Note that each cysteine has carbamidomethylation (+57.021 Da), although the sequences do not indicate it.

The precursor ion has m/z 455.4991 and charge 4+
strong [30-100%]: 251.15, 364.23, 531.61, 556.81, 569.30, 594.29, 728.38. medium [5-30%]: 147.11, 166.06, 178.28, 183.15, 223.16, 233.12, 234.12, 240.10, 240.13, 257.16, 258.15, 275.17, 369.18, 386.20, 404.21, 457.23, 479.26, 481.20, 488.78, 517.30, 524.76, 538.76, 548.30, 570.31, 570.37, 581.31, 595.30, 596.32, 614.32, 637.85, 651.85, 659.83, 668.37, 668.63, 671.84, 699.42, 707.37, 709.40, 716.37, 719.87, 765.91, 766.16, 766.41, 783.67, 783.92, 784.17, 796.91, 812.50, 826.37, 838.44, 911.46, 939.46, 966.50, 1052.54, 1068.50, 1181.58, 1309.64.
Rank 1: ILHIDDIRYYIEQK
Conf.: 99%
Formula: C84H131N21O24 | Error: -0.2 ppm | Intensity explained: 63% | Bonds covered: 12 of 13 | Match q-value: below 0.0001 | Precursor neutral mass: 1817.967 Da
Annotated peaks: 556.81 [y8++], 251.15 [int. LH], 728.38 [y11++], 531.61 [y12+++], 569.30 [y13+++], 364.23 [b3+], 386.20 [y3-H2O+], 481.20 [int. HIDD], 258.15 [y2-NH3+], 223.16 [int. LH-CO], 651.85 [b10++], 671.84 [y10++], 147.11 [y1+], 570.31 [b9++], 275.17 [y2+], 257.16 [y2-H2O+], 488.78 [b8++], 404.21 [y3+], 614.32 [y9++], 548.30 [y8-NH3++], 707.37 [b6+], 796.91 [y12++], 517.30 [y4+], 719.87 [y11-NH3++], 596.32 [int. IRYY], 457.23 [int. IDDI], 479.26 [int. LHID]

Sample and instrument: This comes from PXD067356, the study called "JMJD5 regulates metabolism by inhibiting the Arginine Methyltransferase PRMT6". Species listed for the study: Homo sapiens and Mus musculus. Recorded for this sample: genotype: JMJD5 catalytically dead mutant. Protein digestion was performed with trypsin. Run on Orbitrap Fusion Lumos, fragmented with HCD.